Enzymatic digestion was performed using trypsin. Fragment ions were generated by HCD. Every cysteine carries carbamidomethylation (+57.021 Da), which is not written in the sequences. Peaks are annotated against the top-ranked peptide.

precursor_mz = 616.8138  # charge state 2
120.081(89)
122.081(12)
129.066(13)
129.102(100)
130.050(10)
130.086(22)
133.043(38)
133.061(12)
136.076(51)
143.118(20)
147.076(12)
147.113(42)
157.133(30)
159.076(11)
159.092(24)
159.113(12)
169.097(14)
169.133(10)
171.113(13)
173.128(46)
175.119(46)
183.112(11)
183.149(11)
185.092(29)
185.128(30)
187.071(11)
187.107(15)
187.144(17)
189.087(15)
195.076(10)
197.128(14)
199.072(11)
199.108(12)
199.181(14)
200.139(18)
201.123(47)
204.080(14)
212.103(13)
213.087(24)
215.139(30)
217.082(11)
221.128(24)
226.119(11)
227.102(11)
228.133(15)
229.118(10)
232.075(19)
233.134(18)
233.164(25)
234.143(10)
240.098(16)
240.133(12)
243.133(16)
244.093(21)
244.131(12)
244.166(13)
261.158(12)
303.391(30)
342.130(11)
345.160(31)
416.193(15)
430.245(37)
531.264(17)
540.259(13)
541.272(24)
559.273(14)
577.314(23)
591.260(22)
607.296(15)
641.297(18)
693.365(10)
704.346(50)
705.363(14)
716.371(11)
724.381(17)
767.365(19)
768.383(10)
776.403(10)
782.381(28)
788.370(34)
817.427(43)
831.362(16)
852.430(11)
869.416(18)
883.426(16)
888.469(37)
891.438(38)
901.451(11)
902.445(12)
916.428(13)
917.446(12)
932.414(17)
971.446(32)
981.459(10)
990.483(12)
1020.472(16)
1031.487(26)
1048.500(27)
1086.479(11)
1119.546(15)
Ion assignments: y1 +K at 147.113; y5 at 591.260; y6 +I at 704.346; y7 +I at 817.427; y8 +A at 888.469; y9 +C at 1048.500; y10 +A at 1119.546; b2 +LA at 185.128; b3 +C at 345.160; b4 +A at 416.193; y1-H2O at 129.102; y1-NH3 at 130.086; a2 at 157.133; imm. C(cam) at 133.043
ID: LACAIIEDAEK [very high]
Mods: only the fixed ones; Elemental formula: C52H89N13O19S; Calculated monoisotopic mass: 1231.6118 Da; Precursor error: +1.0 ppm